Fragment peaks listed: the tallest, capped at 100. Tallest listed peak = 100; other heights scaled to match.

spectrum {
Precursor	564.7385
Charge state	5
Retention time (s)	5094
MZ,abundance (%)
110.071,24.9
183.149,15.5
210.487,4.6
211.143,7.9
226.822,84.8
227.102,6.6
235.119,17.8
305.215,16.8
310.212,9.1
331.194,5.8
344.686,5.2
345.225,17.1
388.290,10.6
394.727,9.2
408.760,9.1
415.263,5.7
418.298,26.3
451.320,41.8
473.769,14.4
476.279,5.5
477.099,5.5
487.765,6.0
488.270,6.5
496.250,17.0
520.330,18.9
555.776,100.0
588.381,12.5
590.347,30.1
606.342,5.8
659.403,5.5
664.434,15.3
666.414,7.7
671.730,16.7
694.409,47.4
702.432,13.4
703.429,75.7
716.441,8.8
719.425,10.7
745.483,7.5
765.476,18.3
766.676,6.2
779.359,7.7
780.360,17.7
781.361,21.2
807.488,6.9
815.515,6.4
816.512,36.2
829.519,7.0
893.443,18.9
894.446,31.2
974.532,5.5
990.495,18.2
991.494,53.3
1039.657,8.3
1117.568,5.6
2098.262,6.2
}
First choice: [TMTpro]-LFEIPEK[TMTpro]EWPIIQHK[TMTpro] [99%]
Mods: a TMTpro tag on the N-terminus, a TMTpro tag on K7 and a TMTpro tag on K15
Molecular formula: C116[13C]21H214N24[15N]6O32
Backbone bonds with an ion: 8 of 14
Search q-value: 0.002
Protein: Gamma-glutamylcyclotransferase (Bd1350, Q6MNB0)
Residues: 90-104
Neutral mass: 2818.656 Da
Marked peaks: 110.071 (immonium H); 305.215 (tag ion); 415.263 (y4++); 418.298 (b1); 451.320 (y1); 520.330 (y6++); 588.381 (y2); 659.403 (internal PEK[TMTpro]); 666.414 (a3); 671.730 (y11+++); 694.409 (b3); 716.441 (y3); 807.488 (b4); 829.519 (y4); 974.532 (internal PEK[TMTpro]EW); 1039.657 (y6)

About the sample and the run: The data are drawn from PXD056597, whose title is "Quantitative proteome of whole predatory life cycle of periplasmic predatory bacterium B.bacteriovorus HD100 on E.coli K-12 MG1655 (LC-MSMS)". Organism(s): Bdellovibrio bacteriovorus HD100. Recorded for this sample: strain: HD100 and K-12 MG1655; material: cell pellet; genotype: wild type; medium: Ca/HEPES buffer. Digestion enzyme: trypsin. Recorded on Orbitrap Fusion Lumos.